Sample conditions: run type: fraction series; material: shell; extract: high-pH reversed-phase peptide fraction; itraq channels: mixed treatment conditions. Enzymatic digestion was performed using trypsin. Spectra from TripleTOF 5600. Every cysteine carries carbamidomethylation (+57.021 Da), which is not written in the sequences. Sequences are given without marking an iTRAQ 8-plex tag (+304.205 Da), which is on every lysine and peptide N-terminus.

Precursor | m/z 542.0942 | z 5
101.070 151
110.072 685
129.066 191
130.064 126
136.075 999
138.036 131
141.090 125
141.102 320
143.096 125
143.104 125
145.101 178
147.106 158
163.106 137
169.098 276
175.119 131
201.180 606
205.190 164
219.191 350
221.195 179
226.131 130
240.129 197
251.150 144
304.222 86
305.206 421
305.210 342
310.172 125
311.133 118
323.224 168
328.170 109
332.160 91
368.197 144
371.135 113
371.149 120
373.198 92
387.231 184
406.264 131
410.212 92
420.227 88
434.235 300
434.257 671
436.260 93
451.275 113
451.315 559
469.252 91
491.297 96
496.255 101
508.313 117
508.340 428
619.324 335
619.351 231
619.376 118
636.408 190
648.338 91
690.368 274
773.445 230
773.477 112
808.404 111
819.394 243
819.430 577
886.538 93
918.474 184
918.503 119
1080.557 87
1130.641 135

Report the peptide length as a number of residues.
19 residues in total.

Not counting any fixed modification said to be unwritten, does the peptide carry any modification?
Nope.

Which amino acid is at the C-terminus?
K (lysine).

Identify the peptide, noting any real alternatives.
EQGAEVYPAAQQMLIHQGK (99%)

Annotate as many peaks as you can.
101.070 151 imm(Q)
110.072 685 imm(H)
129.066 191 internal-GA
130.064 126 unassigned
136.075 999 imm(Y)
138.036 131 unassigned
141.090 125 unassigned
141.102 320 internal-PA-28
143.096 125 unassigned
143.104 125 unassigned
145.101 178 unassigned
147.106 158 unassigned
163.106 137 unassigned
169.098 276 internal-PA
175.119 131 unassigned
201.180 606 unassigned
205.190 164 unassigned
219.191 350 unassigned
221.195 179 unassigned
226.131 130 unassigned
240.129 197 unassigned
251.150 144 internal-IH
304.222 86 unassigned
305.206 421 unassigned
305.210 342 tag ion
310.172 125 unassigned
311.133 118 unassigned
323.224 168 unassigned
328.170 109 unassigned
332.160 91 internal-YPA
368.197 144 unassigned
371.135 113 unassigned
371.149 120 unassigned
373.198 92 unassigned
387.231 184 y4^2
406.264 131 a1
410.212 92 unassigned
420.227 88 unassigned
434.235 300 unassigned
434.257 671 b1
436.260 93 unassigned
451.275 113 unassigned
451.315 559 y1
469.252 91 unassigned
491.297 96 unassigned
496.255 101 unassigned
508.313 117 unassigned
508.340 428 y2
619.324 335 b3
619.351 231 unassigned
619.376 118 y3-17
636.408 190 y3
648.338 91 unassigned
690.368 274 b4
773.445 230 y4
773.477 112 unassigned
808.404 111 unassigned
819.394 243 unassigned
819.430 577 b5
886.538 93 y5
918.474 184 b6
918.503 119 unassigned
1080.557 87 unassigned
1130.641 135 unassigned

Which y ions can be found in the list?
y1, y2, y3, y4 and y5.

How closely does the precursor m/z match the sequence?
The calculated m/z is 542.0957, so the error is -2.7 ppm.

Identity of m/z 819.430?
The annotation at m/z 819.430 is b5, which stands for the first 5 residues (EQGAE), charge 1+.

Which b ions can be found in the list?
b1, b3, b4, b5 and b6.